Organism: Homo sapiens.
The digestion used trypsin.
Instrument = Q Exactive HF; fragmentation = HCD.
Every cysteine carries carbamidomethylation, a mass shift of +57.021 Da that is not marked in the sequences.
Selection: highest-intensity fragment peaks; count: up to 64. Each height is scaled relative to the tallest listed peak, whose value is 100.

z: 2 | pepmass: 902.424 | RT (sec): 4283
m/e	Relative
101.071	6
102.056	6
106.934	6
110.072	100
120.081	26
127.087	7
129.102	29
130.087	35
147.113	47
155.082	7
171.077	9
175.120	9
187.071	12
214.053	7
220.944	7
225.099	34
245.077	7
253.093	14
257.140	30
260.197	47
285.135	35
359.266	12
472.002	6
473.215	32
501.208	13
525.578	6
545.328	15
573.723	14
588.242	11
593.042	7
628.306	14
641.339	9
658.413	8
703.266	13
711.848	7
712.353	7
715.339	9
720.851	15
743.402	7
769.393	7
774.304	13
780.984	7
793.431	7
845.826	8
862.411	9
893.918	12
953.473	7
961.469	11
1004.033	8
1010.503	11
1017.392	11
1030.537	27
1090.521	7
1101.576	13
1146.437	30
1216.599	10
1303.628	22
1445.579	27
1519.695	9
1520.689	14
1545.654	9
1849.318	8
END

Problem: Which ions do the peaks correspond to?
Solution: 147.113: y1 | 260.197: y2 | 359.266: y3 | 545.328: y5 | 658.413: y6 | 1030.537: y10 | 1101.576: y11 | 1216.599: y12 | 1303.628: y13 | 720.851: y14++ | 501.208: b4 | 588.242: b5 | 703.266: b6 | 774.304: b7 | 1017.392: b10 | 1146.437: b11 | 573.723: b11++ | 1445.579: b14 | 129.102: y1-H2O | 130.087: y1-NH3 | 711.848: y14-H2O++ | 473.215: a4 | 893.918: prec-NH3++ | 187.071: internal DA | 225.099: internal HS | 245.077: internal DE | 253.093: internal DH | 102.056: E immonium | 110.072: H immonium | 120.081: F immonium | 712.353: y14-H2O++ M+1

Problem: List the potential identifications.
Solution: FTDHSDAGADELGEVIK (confident, 99%)

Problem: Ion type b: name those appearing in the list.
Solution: b4, b5, b6, b7, b10, b11 and b14.